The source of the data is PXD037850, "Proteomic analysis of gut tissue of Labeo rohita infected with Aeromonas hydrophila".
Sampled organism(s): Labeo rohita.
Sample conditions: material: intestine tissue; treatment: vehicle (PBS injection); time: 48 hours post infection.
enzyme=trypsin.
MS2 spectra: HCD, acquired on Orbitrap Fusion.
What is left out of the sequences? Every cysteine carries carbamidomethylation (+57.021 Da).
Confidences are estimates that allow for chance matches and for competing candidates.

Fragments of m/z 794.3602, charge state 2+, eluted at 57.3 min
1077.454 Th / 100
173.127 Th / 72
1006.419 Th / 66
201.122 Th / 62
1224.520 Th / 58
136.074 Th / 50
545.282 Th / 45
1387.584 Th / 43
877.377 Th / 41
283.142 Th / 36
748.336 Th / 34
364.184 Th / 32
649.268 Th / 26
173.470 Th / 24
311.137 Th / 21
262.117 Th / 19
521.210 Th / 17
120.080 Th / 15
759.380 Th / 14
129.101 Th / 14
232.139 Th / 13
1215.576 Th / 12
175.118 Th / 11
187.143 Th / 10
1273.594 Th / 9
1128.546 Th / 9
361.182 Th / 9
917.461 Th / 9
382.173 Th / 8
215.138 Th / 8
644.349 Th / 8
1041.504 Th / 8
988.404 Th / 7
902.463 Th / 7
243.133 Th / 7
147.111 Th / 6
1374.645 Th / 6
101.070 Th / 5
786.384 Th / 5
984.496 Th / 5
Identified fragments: {"175.118": "y1", "232.139": "y2", "361.182": "y3", "521.210": "y4", "649.268": "y5", "748.336": "y6", "877.377": "y7", "1006.419": "y8", "1077.454": "y9", "1224.520": "y10", "1387.584": "y11", "201.122": "b2", "364.184": "b3", "988.404": "y8-18", "173.127": "a2", "283.142": "YF-28 internal", "311.137": "YF internal", "382.173": "YFA internal", "101.070": "imm. Q", "120.080": "imm. F", "136.074": "imm. Y"}
Sequences that fit:
- TVYFAEEVQCEGR (99%)
Modified residues: only the fixed ones | Calculated mass: 1586.7035 Da | Mass error: +1.5 ppm | Intensity explained: 76% | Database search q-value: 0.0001 | From protein: Cysteine and glycine-rich protein 1 (H4Q32_016027, A0ABQ8LGZ6) | Taxon: Labeo rohita | Neutral mass: 1586.706 Da
Likely also present: TLTGGNQCIVPICR (2+, m/z 794.90): b2 215.138, y4 545.282, y5 644.349, y7 917.461, y12 1374.645